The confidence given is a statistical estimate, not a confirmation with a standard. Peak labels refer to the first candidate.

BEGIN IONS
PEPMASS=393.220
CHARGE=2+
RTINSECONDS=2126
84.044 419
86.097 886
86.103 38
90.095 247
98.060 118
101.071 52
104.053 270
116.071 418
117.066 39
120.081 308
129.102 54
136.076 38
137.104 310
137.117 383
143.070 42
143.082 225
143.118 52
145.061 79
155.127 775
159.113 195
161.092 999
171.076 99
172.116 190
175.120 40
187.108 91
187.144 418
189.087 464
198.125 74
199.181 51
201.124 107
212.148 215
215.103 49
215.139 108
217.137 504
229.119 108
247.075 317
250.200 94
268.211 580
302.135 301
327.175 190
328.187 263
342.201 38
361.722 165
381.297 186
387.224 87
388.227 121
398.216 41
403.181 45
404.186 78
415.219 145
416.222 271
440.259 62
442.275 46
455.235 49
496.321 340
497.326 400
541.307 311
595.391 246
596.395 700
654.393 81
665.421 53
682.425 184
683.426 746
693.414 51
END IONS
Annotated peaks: 86.097: imm. L/I, 104.053: imm. M, 137.117: y1-H2O, 155.127: y1, 212.148: y2, 217.137: a2, 327.175: y3, 440.259: y4, 541.307: y5, 654.393: y6
Matches:
#1 MITIDGK[Label:13C(6)15N(2)] (95%)
Mods: a heavy SILAC label on K7
Formula: C27[13C]6H60N6[15N]2O11S
Share of listed intensity explained: 25%
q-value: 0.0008
Protein: Ras-related protein Rab-2A (RAB2A, P61019)
Order taken from the database: none

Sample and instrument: The sample under study is from Homo sapiens. Sample details: strain: HAP1; material: cells; dose: 5 µM; time: 4 hours; extract: diGly (ubiquitin remnant) peptide enrichment. Protein cleavage by trypsin. MS2 spectra: HCD, acquired on Q Exactive Plus.